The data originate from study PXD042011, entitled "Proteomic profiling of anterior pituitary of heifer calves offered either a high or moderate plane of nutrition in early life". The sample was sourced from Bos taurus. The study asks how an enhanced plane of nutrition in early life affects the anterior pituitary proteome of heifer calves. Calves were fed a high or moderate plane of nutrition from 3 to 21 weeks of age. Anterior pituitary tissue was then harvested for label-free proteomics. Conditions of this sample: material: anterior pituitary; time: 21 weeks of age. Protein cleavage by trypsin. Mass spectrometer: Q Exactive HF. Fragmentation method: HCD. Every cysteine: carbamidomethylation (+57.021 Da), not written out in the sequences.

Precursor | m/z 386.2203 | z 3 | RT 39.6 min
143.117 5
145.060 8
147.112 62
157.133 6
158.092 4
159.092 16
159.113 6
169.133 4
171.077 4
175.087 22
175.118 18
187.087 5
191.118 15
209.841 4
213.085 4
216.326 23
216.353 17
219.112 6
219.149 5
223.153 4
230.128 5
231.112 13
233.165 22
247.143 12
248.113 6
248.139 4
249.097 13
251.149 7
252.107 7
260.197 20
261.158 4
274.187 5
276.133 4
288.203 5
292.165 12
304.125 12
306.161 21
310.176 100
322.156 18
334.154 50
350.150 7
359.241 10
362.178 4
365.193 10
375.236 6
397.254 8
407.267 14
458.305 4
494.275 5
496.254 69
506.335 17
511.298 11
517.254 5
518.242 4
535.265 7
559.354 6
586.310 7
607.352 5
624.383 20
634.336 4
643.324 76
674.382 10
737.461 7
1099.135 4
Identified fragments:
m/z 145.060: b2
m/z 147.112: y1
m/z 260.197: y2
m/z 397.254: y3
m/z 494.275: y4-NH3
m/z 511.298: y4
m/z 607.352: y5-NH3
m/z 624.383: y5
m/z 737.461: y6
Candidate peptides:
- GSQFILNHLK, 0.99
Mods: none | Elemental formula: C53H85N15O14 | Calculated mass: 1155.6400 Da | Precursor mass error: -0.8 ppm | Bond coverage: 7 of 9 | Stretches of unproven order: G1-S2, Q3-F4